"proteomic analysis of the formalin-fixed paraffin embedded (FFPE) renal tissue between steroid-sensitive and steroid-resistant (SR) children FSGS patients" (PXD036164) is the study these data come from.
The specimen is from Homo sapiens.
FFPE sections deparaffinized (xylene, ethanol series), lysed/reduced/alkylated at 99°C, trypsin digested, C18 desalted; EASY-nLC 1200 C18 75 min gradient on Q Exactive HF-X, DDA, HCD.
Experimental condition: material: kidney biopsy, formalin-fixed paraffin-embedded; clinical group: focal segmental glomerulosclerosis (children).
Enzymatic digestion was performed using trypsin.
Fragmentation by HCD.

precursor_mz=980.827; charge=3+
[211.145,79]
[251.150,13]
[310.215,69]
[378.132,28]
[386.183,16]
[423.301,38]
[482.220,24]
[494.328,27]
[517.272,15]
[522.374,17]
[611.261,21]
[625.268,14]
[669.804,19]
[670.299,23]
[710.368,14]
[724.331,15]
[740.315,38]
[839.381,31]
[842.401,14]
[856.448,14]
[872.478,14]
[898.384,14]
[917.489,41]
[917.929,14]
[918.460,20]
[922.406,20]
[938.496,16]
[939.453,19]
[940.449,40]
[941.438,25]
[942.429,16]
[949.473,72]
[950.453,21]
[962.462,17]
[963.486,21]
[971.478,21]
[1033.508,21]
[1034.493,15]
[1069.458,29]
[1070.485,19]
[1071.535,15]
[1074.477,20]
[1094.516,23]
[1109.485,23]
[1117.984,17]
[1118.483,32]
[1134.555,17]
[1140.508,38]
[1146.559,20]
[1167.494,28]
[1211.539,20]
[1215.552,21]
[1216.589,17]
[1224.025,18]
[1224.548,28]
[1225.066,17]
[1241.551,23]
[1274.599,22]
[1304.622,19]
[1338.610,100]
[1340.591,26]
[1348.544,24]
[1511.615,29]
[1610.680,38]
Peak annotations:
  482.220 y3
  611.261 y4
  740.315 y5
  839.381 y6
  1069.458 y8
  1140.508 y9
  1241.551 y10
  1338.610 y11
  669.804 y11²⁺
  1074.477 y19²⁺
  1117.984 y20²⁺
  494.328 b5
  922.406 y7-H2O
  1109.485 y20-NH3²⁺
  1215.552 y22-NH3²⁺
  310.215 PLV internal
  423.301 IPLV internal
  1118.483 y20²⁺ isotope
Ranked matches:
* AIPLVLVSGNHDIGN[+0.9840]TPTAETVEEFC[+57.0215]R | about even
* AIPLVLVSGN[+0.9840]HDIGNTPTAETVEEFC[+57.0215]R | about even
Protein: Serine/threonine-protein phosphatase CPPED1 (CPPED1, Q9BRF8)
Protein positions: 118-144
Protein's organism: Homo sapiens